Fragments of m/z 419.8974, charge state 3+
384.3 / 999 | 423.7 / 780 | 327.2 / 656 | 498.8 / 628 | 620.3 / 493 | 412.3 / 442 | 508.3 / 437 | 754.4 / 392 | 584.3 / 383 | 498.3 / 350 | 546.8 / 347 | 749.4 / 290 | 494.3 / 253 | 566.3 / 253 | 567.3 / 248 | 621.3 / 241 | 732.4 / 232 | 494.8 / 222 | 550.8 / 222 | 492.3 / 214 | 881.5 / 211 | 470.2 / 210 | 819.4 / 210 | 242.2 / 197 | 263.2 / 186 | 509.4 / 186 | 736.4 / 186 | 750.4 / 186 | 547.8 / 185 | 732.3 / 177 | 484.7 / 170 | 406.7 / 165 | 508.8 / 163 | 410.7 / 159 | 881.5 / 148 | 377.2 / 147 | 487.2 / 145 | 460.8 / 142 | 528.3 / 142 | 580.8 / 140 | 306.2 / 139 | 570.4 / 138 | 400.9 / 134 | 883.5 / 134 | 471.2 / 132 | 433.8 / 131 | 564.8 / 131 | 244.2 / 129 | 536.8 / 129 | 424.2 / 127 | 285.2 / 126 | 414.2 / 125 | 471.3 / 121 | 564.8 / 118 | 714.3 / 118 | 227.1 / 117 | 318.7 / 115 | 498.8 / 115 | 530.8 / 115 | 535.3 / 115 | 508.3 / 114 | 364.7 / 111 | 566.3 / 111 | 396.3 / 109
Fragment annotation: 263.2 (y2 +PF) | 377.2 (y3 +N) | 620.3 (y5 +DK) | 749.4 (y6 +E) | 423.7 (y7 2+ +P) | 508.8 (y9 2+ +GI) | 242.2 (b2 +LK) | 412.3 (b4 +GI) | 881.5 (b8) | 498.3 (b9 2+ +N) | 546.8 (b10 2+ +P) | 487.2 (y4-H2O) | 384.3 (a4) | 621.3 (y5 13C)
Best match: LKGIPEDKNPF
Confidence: firm, 99%
Close rivals: none close
Modifications: none | Calculated monoisotopic mass: 1256.6765 Da | Mass error: -4.9 ppm | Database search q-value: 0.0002 | Species: Homo sapiens | Neutral mass: 1256.670 Da | Order not fixed by the main ion series: L1-K2, G3-I4, D7-K8

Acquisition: Sample species: Homo sapiens. Digestion enzyme: chymotrypsin. The peptides were measured on timsTOF Pro 2. Fragments were measured at unit resolution, so match them within 0.5 m/z.